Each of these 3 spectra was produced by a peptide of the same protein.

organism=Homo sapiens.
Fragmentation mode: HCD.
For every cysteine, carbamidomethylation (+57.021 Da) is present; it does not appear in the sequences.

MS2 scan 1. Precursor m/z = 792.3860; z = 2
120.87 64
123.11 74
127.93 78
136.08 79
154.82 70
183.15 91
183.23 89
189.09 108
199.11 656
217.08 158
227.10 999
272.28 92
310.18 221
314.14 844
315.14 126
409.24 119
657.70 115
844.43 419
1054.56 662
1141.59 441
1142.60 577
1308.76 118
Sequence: SEPESPLNASYVYK (99%)
Matched peaks: 136.08: imm. Y; 189.09: a2; 199.11: int. EP-CO; 217.08: b2; 227.10: int. EP; 310.18: y2; 314.14: b3; 409.24: y3; 844.43: y7; 1054.56: y9; 1141.59: y10; 1142.60: y10 13C

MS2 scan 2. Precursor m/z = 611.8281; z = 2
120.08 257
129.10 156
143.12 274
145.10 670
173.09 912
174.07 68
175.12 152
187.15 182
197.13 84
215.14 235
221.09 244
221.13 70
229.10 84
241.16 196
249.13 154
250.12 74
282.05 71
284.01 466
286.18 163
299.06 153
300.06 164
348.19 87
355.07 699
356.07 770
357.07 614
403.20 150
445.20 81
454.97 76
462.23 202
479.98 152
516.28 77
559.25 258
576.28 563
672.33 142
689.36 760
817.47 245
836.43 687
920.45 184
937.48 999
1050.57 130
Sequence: TAITFINNNSK (99%)
Matched peaks: 120.08: imm. F; 129.10: y1-H2O; 145.10: a2; 173.09: b2; 187.15: int. IT-CO; 197.13: int. IT-H2O; 215.14: int. IT; 221.13: int. TF-CO; 229.10: int. NN; 249.13: int. TF; 286.18: b3; 348.19: y3; 445.20: y4-NH3; 462.23: y4; 516.28: b5-H2O; 559.25: y5-NH3; 576.28: y5; 672.33: y6-NH3; 689.36: y6; 836.43: y7; 920.45: y8-NH3; 937.48: y8; 1050.57: y9

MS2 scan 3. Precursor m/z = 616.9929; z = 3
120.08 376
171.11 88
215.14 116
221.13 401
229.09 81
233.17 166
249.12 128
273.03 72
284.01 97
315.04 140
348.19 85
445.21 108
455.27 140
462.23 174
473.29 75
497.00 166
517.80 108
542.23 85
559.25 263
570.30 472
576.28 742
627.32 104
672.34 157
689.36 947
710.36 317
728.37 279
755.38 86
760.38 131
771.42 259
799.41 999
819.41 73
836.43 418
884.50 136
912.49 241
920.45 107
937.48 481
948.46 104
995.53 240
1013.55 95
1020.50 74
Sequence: RLGQN[Deamidated]GTAITFINNNSK (99%)
Matched peaks: 120.08: imm. F; 171.11: int. LG; 215.14: int. IT; 221.13: int. TF-CO; 229.09: int. NN; 249.12: int. TF; 348.19: y3; 445.21: y4-NH3; 455.27: b4; 462.23: y4; 559.25: y5-NH3; 570.30: b5; 576.28: y5; 627.32: b6; 672.34: y6-NH3; 689.36: y6; 710.36: b7-H2O; 728.37: b7; 771.42: a8; 799.41: b8; 819.41: y7-NH3; 836.43: y7; 884.50: a9; 912.49: b9; 920.45: y8-NH3; 937.48: y8; 995.53: b10-H2O; 1013.55: b10

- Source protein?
  Probable ATP-dependent RNA helicase DDX59 (DDX59, Q5T1V6).

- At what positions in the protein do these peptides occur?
  SEPESPLNASYVYK (156-169), RLGQNGTAITFINNNSK (538-554), TAITFINNNSK (544-554).

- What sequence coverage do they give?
  The coverage comes to 31 of 619 residues, or 5%.